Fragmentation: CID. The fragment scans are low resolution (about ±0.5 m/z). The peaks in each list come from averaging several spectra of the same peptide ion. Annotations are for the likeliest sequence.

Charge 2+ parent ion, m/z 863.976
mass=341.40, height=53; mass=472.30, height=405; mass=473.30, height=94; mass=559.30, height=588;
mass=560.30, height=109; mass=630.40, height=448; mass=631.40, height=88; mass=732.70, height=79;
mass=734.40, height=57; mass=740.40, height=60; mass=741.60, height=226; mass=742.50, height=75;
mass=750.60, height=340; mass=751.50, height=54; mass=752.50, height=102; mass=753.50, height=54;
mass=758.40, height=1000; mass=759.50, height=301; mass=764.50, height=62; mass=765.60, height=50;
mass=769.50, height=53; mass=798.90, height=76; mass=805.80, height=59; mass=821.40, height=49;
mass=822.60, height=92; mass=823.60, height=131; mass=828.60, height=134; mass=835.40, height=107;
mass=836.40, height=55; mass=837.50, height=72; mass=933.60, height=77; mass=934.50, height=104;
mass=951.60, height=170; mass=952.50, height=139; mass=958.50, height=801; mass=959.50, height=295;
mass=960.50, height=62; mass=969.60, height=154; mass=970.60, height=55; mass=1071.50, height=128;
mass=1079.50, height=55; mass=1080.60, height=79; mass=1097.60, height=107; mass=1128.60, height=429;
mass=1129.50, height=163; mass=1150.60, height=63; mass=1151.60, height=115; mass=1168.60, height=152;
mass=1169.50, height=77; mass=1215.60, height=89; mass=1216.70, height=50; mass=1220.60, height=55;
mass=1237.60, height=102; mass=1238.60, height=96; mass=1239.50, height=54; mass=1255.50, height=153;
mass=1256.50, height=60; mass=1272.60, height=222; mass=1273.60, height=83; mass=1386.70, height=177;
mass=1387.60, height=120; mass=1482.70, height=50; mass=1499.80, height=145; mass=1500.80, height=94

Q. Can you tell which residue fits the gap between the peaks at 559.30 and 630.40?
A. Spacing 71.10 -> alanine (A), residue mass 71.04.

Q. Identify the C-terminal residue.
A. R = arginine.

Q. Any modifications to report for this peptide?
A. Negative.

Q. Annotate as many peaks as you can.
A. y4 (472.30), y5 (559.30), y6 (630.40), y7 (758.40), y9 (958.50), y10 (1071.50), y11 (1128.60), y12 (1215.60), y13 (1272.60), y14 (1386.70), y15 (1499.80), y15(2+) (750.60), b8 (769.50), b10 (969.60), b11 (1097.60), b12 (1168.60), y7-H2O (740.40), y15-NH3 (1482.70), y15-H2O(2+) (741.60), b11-H2O (1079.50), b11-NH3 (1080.60), b12-H2O (1150.60), b12-NH3 (1151.60), b13-H2O (1237.60), y4+i (473.30), y5+i (560.30), y6+i (631.40), y7+i (759.50), y9+i (959.50), b10+i (970.60), y11+i (1129.50), b12+i (1169.50), y12+i (1216.70), y13+i (1273.60), y14+i (1387.60), y15+i (1500.80)

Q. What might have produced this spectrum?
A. VQLNGSGLTVQASPLSR (confidence 99%)

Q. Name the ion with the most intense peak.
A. m/z 758.40 is due to y7, that is, the last 7 residues (QASPLSR), charge 1+.